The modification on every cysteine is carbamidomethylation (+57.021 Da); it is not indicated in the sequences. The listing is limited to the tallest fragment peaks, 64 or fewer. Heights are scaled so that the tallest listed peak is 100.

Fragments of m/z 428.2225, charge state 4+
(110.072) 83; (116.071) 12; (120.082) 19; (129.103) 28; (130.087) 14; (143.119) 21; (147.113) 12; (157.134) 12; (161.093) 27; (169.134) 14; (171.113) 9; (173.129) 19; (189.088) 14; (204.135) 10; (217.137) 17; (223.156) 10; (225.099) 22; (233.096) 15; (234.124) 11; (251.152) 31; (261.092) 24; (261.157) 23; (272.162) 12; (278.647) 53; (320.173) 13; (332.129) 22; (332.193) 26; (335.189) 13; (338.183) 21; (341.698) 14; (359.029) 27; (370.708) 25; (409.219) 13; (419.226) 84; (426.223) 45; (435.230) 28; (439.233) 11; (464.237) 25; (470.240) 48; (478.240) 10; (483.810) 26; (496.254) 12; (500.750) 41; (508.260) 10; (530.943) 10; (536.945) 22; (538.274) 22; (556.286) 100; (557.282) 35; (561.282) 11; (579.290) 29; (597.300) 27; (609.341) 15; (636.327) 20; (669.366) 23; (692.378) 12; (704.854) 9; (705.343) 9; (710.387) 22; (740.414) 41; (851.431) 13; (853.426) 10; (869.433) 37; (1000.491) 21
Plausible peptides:
1. TSLHSALMEAIHSAGGK [0.99]
Elemental formula: C72H120N22O24S
Precursor error: +2.5 ppm
Protein: Protein cordon-bleu (COBL, O75128)
Location: 1107-1123
Taxon: Homo sapiens
Peak identities:
  110.072 imm H
  129.103 y1-H2O
  130.087 y1-NH3
  147.113 y1
  161.093 a2
  189.088 b2
  204.135 y2
  223.156 internal LH-CO
  225.099 internal HS
  233.096 internal ME-CO
  251.152 internal LH
  261.092 internal ME
  261.157 y3
  272.162 internal SAL
  278.647 y6 2+
  320.173 internal SLH-H2O
  332.129 internal MEA
  332.193 y4
  335.189 y7 2+
  338.183 internal SLH
  370.708 y8 2+
  409.219 internal LHSA
  419.226 y5
  426.223 y9-H2O 2+
  435.230 y9 2+
  439.233 b4
  470.240 y14 3+
  500.750 y10 2+
  536.945 y16 3+
  538.274 y6-H2O
  556.286 y6
  579.290 b6-H2O
  597.300 b6
  636.327 y13 2+
  669.366 y7
  692.378 b7-H2O
  704.854 y14 2+
  710.387 b7
  740.414 y8
  1000.491 y10

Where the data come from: The biological source of the sample is Homo sapiens. Fragmentation | HCD.